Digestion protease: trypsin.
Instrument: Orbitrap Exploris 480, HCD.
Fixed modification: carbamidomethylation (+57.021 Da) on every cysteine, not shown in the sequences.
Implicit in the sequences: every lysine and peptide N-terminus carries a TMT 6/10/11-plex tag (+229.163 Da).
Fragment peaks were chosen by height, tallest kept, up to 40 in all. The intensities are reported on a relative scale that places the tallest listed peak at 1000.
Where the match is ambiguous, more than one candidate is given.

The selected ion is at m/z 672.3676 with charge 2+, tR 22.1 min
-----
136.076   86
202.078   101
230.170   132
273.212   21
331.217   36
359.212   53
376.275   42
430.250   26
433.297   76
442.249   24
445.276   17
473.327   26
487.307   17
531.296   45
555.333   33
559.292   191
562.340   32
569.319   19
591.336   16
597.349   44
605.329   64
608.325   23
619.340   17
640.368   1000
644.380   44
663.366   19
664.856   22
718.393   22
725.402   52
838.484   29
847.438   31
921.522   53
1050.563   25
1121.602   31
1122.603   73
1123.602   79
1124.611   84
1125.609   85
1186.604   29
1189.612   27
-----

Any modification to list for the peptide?
Yes, list oxidation on M2.

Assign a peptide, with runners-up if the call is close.
EM(ox)LYEGK
Confidence: confident

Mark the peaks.
376.275 = y1, 433.297 = y2, 562.340 = y3, 725.402 = y4, 838.484 = y5, 359.212 = b1, 921.522 = y6-CH4SO, 442.249 = b2-CH4SO, 555.333 = b3-CH4SO, 718.393 = b4-CH4SO, 847.438 = b5-CH4SO, 331.217 = a1, 591.336 = a3, 640.368 = prec-CH4SO²⁺, 663.366 = prec-H2O²⁺, 136.076 = immonium Y, 230.170 = cleaved tag

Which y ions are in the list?
y1, y2, y3, y4 and y5.

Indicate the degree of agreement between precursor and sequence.
Error -0.1 ppm vs. calculated m/z 672.3677.

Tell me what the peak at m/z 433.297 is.
m/z 433.297, ion y2, the last 2 residues (GK), charge 1+.